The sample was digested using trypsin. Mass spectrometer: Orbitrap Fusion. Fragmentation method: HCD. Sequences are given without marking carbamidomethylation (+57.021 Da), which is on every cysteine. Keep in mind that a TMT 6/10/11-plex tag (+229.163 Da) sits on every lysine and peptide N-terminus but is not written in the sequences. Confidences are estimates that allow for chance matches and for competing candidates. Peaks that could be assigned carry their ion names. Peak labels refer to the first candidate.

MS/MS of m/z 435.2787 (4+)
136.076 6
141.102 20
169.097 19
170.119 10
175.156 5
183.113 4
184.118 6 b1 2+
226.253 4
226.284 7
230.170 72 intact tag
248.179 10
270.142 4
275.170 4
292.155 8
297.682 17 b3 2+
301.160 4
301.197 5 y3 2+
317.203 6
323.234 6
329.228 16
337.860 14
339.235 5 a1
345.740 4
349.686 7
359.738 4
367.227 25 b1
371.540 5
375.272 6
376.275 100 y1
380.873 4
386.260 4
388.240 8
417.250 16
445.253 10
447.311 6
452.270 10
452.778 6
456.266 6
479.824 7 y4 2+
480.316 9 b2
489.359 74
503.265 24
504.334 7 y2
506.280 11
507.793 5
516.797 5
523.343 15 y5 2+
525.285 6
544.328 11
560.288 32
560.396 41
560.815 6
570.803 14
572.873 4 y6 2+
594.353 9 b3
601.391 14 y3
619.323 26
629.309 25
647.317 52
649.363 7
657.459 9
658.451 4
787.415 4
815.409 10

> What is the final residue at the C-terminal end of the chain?
Lysine [K].

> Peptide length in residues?
The peptide has 9 residues.

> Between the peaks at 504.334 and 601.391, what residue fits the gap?
Peak-to-peak difference 97.057; matches proline (P), residue mass 97.053.

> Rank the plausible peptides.
HLNVSKPQK
Posterior probability: 99%

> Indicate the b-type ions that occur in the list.
b1, b2 and b3.